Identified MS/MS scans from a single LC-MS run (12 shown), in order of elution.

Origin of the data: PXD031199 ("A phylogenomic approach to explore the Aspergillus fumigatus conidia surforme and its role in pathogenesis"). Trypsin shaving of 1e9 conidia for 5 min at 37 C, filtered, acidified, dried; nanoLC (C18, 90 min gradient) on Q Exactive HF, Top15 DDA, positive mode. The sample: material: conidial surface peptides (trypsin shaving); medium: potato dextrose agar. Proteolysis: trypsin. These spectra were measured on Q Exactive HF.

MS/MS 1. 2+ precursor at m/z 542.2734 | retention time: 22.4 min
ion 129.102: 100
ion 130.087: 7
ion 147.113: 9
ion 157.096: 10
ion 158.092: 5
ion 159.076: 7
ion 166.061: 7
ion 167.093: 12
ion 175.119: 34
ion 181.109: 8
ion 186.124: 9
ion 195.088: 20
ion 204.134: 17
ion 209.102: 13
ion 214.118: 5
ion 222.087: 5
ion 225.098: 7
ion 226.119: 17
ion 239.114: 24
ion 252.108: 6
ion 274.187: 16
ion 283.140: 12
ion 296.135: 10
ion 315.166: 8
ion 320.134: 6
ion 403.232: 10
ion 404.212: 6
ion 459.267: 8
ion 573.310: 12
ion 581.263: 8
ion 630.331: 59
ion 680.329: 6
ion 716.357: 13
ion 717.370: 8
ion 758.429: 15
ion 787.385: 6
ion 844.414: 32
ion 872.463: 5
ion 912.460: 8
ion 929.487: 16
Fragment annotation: 147.11 y1+, 204.13 y2+, 404.21 y4+, 209.10 b2+, 581.26 b6+, 680.33 b7+, 129.10 y1-H2O+, 130.09 y1-NH3+, 186.12 y2-H2O+, 315.17 y3-H2O+, 320.13 b3-H2O+, 181.11 a2+
Top hit: HAEATAVAEGK
Est. probability: 90%
Modified residues: none
Calculated mass: 1082.5356 Da
Error: -3.1 ppm

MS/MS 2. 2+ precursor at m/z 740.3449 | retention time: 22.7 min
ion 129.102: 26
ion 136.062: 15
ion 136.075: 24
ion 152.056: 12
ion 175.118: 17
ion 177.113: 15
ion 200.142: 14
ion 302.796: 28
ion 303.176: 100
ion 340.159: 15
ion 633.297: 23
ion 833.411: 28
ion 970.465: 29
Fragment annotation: 175.12 y1+, 303.18 y2+, 633.30 y5+, 833.41 y7+, 970.47 y8+, 340.16 int TTH, 136.08 imm(Y)
Top hit: YGSTTHTVNTDQR
Est. probability: 90%
Modified residues: none
Calculated mass: 1478.6750 Da
Error: +0.2 ppm

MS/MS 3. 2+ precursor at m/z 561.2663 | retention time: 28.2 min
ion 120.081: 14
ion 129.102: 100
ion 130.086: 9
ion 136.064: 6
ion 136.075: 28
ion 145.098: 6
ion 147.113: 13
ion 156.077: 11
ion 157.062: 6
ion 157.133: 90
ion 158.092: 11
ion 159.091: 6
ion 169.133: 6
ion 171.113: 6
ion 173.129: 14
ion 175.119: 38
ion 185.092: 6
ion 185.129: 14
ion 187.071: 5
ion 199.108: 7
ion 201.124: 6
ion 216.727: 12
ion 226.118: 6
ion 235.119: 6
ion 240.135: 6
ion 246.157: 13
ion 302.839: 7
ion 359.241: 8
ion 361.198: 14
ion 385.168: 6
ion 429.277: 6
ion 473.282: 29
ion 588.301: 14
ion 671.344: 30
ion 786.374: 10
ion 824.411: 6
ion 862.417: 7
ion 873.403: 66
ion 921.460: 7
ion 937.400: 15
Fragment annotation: 175.12 y1+, 246.16 y2+, 359.24 y3+, 473.28 y4+, 588.30 y5+, 937.40 y8+, 185.13 b2+, 158.09 y1-NH3+, 671.34 y6-CH4SO+, 786.37 y7-CH4SO+, 873.40 y8-CH4SO+, 157.13 a2+
Top hit: AISDM(+15.99)DNLAR
Est. probability: 99%
Modified residues: oxidation on M5
Calculated mass: 1120.5183 Da
Error: -0.2 ppm

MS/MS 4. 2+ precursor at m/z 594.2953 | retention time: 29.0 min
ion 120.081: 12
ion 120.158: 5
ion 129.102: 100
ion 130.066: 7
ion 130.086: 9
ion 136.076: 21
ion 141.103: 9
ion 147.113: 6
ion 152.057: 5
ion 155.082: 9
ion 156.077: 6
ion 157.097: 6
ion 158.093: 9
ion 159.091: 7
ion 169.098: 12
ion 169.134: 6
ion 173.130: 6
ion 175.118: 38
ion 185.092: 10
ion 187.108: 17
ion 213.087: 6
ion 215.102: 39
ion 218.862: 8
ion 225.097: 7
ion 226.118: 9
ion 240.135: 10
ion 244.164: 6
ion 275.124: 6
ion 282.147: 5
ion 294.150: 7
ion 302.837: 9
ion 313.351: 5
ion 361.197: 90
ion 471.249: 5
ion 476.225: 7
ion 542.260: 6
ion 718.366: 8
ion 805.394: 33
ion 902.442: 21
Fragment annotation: 175.12 y1+, 361.20 y2+, 476.23 y3+, 718.37 y5+, 805.39 y6+, 902.44 y7+, 215.10 b2+, 158.09 y1-NH3+, 187.11 a2+, 141.10 int AP-CO, 157.10 int PS-CO, 169.10 int AP, 185.09 int PS, 159.09 imm(W)
Top hit: VDAPSNKDWR
Est. probability: 99%
Modified residues: none
Calculated mass: 1186.5731 Da
Error: +2.5 ppm

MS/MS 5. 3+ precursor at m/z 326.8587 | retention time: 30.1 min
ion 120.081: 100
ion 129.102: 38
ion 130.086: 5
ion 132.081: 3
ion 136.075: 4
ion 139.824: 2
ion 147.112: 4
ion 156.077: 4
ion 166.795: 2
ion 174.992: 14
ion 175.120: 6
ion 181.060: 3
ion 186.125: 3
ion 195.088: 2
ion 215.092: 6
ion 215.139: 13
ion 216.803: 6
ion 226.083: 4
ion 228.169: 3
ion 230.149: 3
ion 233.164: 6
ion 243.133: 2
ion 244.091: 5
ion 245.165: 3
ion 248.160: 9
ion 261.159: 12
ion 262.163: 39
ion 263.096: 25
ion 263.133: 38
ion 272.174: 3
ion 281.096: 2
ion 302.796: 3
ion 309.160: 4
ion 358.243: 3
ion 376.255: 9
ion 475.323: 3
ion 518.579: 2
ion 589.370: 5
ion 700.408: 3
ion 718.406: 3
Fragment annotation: 147.11 y1+, 248.16 y2+, 376.26 y3+, 475.32 y4+, 589.37 y5+, 718.41 y6+, 261.16 b2+, 129.10 y1-H2O+, 130.09 y1-NH3+, 230.15 y2-H2O+, 358.24 y3-H2O+, 233.16 a2+, 215.14 int LE-CO, 226.08 int EN-H2O, 228.17 int VK, 243.13 int LE, 244.09 int EN, 120.08 imm(F)
Top hit: FLENVKTK
Est. probability: 99%
Modified residues: none
Calculated mass: 977.5546 Da
Error: -0.3 ppm

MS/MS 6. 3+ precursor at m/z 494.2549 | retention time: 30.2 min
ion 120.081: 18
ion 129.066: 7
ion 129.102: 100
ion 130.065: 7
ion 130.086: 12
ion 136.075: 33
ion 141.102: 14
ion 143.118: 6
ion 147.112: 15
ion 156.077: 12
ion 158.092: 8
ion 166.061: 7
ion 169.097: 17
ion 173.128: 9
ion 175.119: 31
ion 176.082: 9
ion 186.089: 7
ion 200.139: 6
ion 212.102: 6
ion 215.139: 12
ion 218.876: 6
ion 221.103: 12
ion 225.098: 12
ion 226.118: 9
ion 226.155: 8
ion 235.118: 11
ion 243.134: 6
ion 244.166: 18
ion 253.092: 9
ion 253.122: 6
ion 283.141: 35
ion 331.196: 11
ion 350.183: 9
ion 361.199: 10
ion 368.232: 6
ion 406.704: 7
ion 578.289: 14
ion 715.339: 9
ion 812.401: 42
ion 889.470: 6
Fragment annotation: 175.12 y1+, 578.29 y5+, 812.40 y7+, 406.70 y7++, 158.09 y1-NH3+
Top hit: SSVPANLPHSTNTR
Est. probability: 90%
Modified residues: none
Calculated mass: 1479.7430 Da
Error: -0.1 ppm

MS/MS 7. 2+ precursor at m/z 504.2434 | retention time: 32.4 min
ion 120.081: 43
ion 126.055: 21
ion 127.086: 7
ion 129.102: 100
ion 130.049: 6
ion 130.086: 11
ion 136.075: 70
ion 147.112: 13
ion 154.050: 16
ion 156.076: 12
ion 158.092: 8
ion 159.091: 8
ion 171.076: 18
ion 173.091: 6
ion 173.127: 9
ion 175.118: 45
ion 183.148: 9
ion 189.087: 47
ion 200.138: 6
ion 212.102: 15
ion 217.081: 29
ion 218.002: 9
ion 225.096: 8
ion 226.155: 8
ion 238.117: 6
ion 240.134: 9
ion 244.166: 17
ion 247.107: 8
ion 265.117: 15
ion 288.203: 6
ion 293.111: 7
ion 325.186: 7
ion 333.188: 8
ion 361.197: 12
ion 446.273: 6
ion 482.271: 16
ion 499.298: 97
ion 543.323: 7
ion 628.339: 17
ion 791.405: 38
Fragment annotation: 175.12 y1+, 288.20 y2+, 499.30 y4+, 628.34 y5+, 791.41 y6+, 217.08 b2+, 158.09 y1-NH3+, 482.27 y4-NH3+, 189.09 a2+, 212.10 int PN, 265.12 int EY-CO, 293.11 int EY, 325.19 int PNL, 136.08 imm(Y)
Top hit: SEYEPNLR
Est. probability: 99%
Modified residues: none
Calculated mass: 1006.4720 Da
Error: +0.3 ppm

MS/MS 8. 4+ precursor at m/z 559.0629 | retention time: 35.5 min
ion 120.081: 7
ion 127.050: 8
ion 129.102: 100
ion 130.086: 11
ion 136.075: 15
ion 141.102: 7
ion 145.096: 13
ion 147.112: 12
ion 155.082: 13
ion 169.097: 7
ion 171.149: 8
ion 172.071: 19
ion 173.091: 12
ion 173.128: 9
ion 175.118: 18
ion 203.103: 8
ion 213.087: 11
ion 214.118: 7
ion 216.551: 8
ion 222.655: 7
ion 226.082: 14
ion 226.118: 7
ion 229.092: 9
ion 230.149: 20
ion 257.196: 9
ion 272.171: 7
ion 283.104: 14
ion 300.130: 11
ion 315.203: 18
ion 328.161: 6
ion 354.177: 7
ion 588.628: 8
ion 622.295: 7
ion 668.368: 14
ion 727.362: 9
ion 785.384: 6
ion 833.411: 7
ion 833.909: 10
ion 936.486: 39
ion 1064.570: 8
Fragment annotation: 147.11 y1+, 315.20 y3+, 668.37 y6+, 936.49 y9+, 1064.57 y10+, 173.09 b2+, 129.10 y1-H2O+, 130.09 y1-NH3+, 155.08 b2-H2O+, 145.10 a2+, 214.12 int GGV, 229.09 int NGG, 328.16 int NGGV, 354.18 int PQQ, 622.30 int PGNPQQ
Top hit: ATENGGVVVITKKPGNPQQPAK
Est. probability: 90%
Modified residues: none
Calculated mass: 2232.2226 Da
Error: -0.1 ppm

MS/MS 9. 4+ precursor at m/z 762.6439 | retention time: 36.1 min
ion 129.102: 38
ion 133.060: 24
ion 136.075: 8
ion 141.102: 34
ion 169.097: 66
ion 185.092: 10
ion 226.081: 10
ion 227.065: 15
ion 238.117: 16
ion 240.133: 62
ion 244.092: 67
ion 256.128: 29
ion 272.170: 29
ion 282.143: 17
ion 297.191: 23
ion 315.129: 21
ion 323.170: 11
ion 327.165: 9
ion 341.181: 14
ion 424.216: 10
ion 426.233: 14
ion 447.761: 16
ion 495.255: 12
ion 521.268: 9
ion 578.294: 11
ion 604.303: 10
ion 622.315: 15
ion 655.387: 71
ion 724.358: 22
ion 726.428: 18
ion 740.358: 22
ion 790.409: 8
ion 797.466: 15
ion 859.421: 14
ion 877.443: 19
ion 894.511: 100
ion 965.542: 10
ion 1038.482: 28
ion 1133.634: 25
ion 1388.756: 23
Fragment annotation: 655.39 y6+, 726.43 y7+, 797.47 y8+, 894.51 y9+, 447.76 y9++, 965.54 y10+, 1133.63 y12+, 1388.76 y15+, 244.09 b2+, 315.13 b3+, 740.36 b7+, 1038.48 b10+, 129.10 y1-H2O+, 226.08 b2-H2O+, 227.07 b2-NH3+, 141.10 int AP-CO, 169.10 int AP, 185.09 int PS, 238.12 int SPA-H2O, 240.13 int APA, 256.13 int SPA, 282.14 int PPS, 297.19 int PAK, 327.17 int SPAA, 341.18 int PAAT, 424.22 int PSPAA, 426.23 int PAKE, 495.26 int PASPAA, 521.27 int PPSPAA
Top hit: DQAPAKEPSNPPSPAATPASPAAPAAPASRPK
Est. probability: 90%
Modified residues: none
Calculated mass: 3046.5472 Da
Error: -0.2 ppm
Source protein: Probable RNA-binding protein sce3 (ALT_3464, A0AAN4T9I1)

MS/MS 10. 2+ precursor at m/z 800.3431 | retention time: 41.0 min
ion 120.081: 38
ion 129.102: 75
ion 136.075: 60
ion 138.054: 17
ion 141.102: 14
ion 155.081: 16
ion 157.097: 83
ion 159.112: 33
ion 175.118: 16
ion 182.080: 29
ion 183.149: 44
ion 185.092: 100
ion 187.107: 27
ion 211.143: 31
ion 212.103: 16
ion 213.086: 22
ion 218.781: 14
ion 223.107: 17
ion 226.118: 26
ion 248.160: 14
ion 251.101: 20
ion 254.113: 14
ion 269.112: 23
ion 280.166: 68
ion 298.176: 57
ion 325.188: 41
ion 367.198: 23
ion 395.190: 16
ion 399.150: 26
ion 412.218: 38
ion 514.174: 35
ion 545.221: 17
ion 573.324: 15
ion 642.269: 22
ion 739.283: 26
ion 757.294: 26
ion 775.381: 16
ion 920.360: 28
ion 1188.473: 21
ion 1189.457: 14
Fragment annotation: 182.08 y1+, 269.11 y2+, 1188.47 y10+, 185.09 b2+, 298.18 b3+, 412.22 b4+, 251.10 y2-H2O+, 280.17 b3-H2O+, 395.19 b4-NH3+, 157.10 a2+, 183.15 int PL-CO, 211.14 int PL, 212.10 int NP, 213.09 int PD, 325.19 int PLN, 399.15 int PDAD, 514.17 int PDADD, 642.27 int PDADDK, 136.08 imm(Y)
Top hit: SPLNPDADDKDYSY
Est. probability: 85%
Modified residues: none
Calculated mass: 1598.6736 Da
Error: -1.2 ppm

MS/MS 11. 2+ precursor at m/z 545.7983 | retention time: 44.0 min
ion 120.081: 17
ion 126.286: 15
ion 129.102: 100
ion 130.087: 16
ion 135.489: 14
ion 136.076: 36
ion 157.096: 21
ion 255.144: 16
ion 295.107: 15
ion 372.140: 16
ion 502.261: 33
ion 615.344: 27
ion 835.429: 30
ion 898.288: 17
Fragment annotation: 502.26 y4+, 615.34 y5+, 835.43 y7+, 157.10 b2+, 255.14 y2-NH3+, 129.10 a2+, 136.08 imm(Y)
Top hit: GVVGYIETPR
Est. probability: 90%
Modified residues: none
Calculated mass: 1089.5819 Da
Error: +0.2 ppm

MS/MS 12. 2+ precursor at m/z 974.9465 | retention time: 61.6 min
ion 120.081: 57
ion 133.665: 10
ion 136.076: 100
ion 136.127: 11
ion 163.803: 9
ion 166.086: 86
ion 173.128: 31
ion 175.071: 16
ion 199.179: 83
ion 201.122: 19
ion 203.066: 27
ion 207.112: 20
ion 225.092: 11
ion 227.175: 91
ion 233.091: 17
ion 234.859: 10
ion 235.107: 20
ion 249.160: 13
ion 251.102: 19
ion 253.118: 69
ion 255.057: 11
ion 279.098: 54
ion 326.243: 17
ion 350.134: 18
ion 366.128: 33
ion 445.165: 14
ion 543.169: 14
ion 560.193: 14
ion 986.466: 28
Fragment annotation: 166.09 y1+, 253.12 y2+, 227.18 b2+, 326.24 b3+, 235.11 y2-H2O+, 350.13 y3-H2O+, 199.18 a2+, 173.13 int VT-CO, 175.07 int DS-CO, 201.12 int VT, 203.07 int DS, 251.10 int YD-CO, 279.10 int YD, 366.13 int YDS, 120.08 imm(F), 136.08 imm(Y)
Top hit: IIVTGGNDDTMTSIYDSF
Est. probability: 90%
Modified residues: none
Calculated mass: 1947.8772 Da
Error: +0.7 ppm
Source protein: Galactose oxidase (ALT_3262, A0AAN4PGI6)